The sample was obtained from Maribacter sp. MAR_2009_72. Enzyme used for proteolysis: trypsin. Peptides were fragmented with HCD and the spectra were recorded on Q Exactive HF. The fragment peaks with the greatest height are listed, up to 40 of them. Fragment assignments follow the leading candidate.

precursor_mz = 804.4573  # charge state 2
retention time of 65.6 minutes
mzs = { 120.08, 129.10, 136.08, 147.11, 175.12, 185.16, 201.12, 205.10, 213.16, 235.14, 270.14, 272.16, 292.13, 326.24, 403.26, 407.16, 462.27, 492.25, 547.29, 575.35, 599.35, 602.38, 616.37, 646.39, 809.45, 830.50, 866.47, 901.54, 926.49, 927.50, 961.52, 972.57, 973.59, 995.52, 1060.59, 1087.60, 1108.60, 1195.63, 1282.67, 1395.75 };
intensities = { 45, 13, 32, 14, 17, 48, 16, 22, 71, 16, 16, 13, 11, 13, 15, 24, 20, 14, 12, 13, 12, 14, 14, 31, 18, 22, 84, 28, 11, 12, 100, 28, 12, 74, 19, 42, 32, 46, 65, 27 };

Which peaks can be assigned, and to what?
136.08  imm. Y
175.12  y1
185.16  a2
201.12  LS internal
213.16  b2
292.13  GYA internal
326.24  b3
462.27  y4
575.35  y5
646.39  y6
809.45  y7
866.47  y8
995.52  y9
1108.60  y10
1195.63  y11
1282.67  y12
1395.75  y13

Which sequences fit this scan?
* VLLSSLEGYAITSVR, confident, 99%

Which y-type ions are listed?
y1, y4, y5, y6, y7, y8, y9, y10, y11, y12 and y13.

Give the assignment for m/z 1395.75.
The peak at m/z 1395.75 is assigned to y13, which represents the last 13 residues (LSSLEGYAITSVR), charge 1+.